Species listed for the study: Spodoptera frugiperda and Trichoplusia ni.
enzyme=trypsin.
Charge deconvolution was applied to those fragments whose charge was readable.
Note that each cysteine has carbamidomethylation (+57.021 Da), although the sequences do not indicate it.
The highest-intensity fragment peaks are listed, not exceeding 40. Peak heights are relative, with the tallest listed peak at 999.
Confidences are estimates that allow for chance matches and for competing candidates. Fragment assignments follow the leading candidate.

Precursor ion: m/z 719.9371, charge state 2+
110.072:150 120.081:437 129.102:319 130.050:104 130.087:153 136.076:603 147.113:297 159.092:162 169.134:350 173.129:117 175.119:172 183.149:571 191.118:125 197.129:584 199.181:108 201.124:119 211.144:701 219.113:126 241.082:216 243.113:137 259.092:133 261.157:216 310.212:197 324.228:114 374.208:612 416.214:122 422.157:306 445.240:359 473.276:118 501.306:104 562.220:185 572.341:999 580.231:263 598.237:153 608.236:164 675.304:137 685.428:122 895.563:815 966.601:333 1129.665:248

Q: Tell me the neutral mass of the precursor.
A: (m/z − 1.00728) × 2 = 1437.860 Da.

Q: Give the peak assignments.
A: {"y1 +K": 147.113, "y2 +N": 261.157, "y5 +PTL": 572.341, "y6 +L": 685.428, "y8 +PL": 895.563, "y9 +A": 966.601, "y10 +Y": 1129.665, "b2 +VP": 197.129, "b3 +L": 310.212, "b4 +Y": 473.276, "y1-H2O": 129.102, "y1-NH3": 130.087, "a2": 169.134, "int PL-CO": 183.149, "int PL": 211.144, "int PLL": 324.228, "int PLY": 374.208, "imm. Y": 136.076}

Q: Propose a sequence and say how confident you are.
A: VPLYAPLLPTLNK
Match confidence: confident, 99%

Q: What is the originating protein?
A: Protein wings apart-like (LOC118269542, A0A9R0D555, Spodoptera frugiperda), residues 1217 to 1229.

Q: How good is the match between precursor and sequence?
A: The mass error is +0.1 ppm, as the calculated m/z is 719.9370.

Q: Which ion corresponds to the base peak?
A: For m/z 572.341, the assignment is y5: the last 5 residues (PTLNK), charge 1+.